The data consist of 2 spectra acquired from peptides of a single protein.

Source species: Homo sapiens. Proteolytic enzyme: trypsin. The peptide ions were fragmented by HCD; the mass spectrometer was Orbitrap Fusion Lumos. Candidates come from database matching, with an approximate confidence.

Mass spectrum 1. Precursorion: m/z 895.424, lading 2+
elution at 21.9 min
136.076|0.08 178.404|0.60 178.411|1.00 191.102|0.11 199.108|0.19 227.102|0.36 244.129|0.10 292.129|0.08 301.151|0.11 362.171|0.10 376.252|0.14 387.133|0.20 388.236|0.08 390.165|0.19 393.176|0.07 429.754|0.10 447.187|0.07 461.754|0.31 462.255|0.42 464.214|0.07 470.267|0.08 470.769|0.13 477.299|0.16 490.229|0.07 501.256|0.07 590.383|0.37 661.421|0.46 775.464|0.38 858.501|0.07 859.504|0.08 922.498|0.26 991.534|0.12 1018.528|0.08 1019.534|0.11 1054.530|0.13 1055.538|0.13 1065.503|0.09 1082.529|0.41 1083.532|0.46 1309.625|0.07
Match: [TMTpro]-ATIANM[Oxidation]C[Carbamidomethyl]PEYGATA, 0.99
Fragment matches:
- 136.076: imm Y
- 191.102: y2
- 244.129: y3-H2O
- 292.129: internal YGA
- 301.151: y4-H2O
- 376.252: b1
- 387.133: internal C[Carbamidomethyl]PE
- 390.165: internal PEY
- 393.176: internal YGAT
- 447.187: internal PEYG
- 464.214: y5-H2O
- 477.299: b2
- 590.383: b3
- 661.421: b4
- 775.464: b5
- 858.501: b6-CH4SO
- 859.504: b6-CH4SO iso1
- 922.498: b6
- 1018.528: b7-CH4SO
- 1054.530: a7
- 1055.538: a7 iso1
- 1065.503: b7-NH3
- 1082.529: b7
- 1083.532: b7 iso1

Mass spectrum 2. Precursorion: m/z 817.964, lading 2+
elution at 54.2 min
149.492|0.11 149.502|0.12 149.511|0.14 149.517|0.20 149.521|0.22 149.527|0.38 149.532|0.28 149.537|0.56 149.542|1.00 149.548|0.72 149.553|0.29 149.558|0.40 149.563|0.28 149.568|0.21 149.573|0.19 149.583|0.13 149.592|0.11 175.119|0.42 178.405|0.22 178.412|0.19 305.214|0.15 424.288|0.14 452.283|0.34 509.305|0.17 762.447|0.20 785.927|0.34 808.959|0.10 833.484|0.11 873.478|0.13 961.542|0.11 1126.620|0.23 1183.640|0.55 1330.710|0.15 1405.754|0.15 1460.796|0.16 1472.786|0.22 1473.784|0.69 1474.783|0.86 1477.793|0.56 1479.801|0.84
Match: [TMTpro]-FGPGVAQLSIADR, 0.99
Fragment matches:
- 175.119: y1
- 305.214: whole tag
- 424.288: a1
- 452.283: b1
- 509.305: b2
- 762.447: b5
- 808.959: prec-H2O^2+
- 833.484: b6
- 873.478: y8
- 961.542: b7
- 1126.620: y11
- 1183.640: y12
- 1460.796: b12

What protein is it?
Cytoplasmic aconitate hydratase (ACO1, P21399).

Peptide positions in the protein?
FGPGVAQLSIADR (281-293), ATIANMCPEYGATA (294-307).

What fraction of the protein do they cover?
27 out of 889 residues (3%).